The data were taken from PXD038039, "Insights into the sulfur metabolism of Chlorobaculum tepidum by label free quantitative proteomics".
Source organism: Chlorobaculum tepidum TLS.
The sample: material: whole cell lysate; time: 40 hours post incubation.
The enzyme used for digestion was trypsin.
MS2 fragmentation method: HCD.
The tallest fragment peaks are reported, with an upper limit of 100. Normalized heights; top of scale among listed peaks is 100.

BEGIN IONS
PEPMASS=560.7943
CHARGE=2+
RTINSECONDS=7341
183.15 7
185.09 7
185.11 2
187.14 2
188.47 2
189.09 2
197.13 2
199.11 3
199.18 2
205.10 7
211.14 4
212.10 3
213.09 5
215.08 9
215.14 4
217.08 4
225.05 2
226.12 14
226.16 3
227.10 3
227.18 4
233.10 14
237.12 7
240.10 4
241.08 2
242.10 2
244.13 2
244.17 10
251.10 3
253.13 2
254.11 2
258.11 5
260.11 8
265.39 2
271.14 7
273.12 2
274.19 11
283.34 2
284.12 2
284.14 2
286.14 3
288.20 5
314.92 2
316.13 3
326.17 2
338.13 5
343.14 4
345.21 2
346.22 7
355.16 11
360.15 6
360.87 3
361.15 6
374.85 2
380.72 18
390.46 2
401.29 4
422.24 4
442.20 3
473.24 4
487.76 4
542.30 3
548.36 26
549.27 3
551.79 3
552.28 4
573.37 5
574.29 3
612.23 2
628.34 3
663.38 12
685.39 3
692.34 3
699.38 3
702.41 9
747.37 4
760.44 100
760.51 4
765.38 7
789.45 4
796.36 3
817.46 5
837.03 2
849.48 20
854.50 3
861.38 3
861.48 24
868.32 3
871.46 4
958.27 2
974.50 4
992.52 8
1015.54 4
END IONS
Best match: GAMTPDFIIR (very high, 99%)
Mods: none
Monoisotopic mass: 1119.5747 Da
Share of listed intensity explained: 53%
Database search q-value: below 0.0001
Protein match: Oxidoreductase, short-chain dehydrogenase/reductase family (CT1774, Q8KBL2)
Location: 305-314
Species: Chlorobaculum tepidum
Observed mass: 1119.574 Da
Order not fixed by the main ion series: G1-A2, I9-R10
Fragment ions: {"185.09": "PD-CO internal", "199.11": "TP internal", "199.18": "II-CO internal", "205.10": "MT-CO internal", "213.09": "PD internal", "215.08": "MT-H2O internal", "227.18": "II internal", "233.10": "MT internal", "242.10": "b3-H2O", "260.11": "b3", "288.20": "y2", "343.14": "b4-H2O", "360.15": "PDF internal", "361.15": "b4", "380.72": "y6++", "401.29": "y3", "422.24": "y7-H2O++", "473.24": "PDFI internal", "487.76": "y8-H2O++", "548.36": "y4", "551.79": "prec-H2O++", "552.28": "prec-NH3++", "663.38": "y5", "760.44": "y6", "861.48": "y7", "974.50": "y8-H2O", "992.52": "y8"}